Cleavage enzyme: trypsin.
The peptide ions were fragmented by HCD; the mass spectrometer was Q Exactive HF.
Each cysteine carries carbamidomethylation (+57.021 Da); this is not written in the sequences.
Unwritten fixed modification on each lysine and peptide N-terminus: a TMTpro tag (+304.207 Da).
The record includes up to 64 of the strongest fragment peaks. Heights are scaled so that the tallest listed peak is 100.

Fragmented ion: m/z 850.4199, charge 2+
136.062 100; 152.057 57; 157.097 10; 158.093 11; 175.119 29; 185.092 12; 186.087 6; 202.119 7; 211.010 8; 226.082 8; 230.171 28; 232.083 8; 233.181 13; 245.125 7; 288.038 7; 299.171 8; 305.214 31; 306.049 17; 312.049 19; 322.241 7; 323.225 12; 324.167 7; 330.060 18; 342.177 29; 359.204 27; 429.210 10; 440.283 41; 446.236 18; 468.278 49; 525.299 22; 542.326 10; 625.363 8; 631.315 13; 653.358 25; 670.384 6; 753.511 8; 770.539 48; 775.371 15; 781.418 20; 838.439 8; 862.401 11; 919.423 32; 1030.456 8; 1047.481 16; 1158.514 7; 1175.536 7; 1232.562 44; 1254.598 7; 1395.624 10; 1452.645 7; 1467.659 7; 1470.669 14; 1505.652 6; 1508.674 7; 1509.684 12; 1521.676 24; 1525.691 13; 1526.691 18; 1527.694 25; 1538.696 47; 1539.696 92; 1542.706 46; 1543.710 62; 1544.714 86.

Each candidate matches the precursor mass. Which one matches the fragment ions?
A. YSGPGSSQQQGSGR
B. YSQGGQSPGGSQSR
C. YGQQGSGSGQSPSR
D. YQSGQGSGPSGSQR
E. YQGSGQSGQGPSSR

C

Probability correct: 99%
Assigned peaks:
158.09	y(1)-NH3
175.12	y(1)
245.13	y(2)-NH3
305.21	whole tag
342.18	y(3)-NH3
359.20	y(3)
429.21	y(4)-NH3
440.28	a(1)
446.24	y(4)
468.28	b(1)
525.30	b(2)
625.36	a(3)
631.32	y(6)
653.36	b(3)
775.37	y(8)
781.42	b(4)
838.44	b(5)
862.40	y(9)
919.42	y(10)
1030.46	y(11)-NH3
1047.48	y(11)
1158.51	y(12)-NH3
1175.54	y(12)
1232.56	y(13)
1254.60	b(10)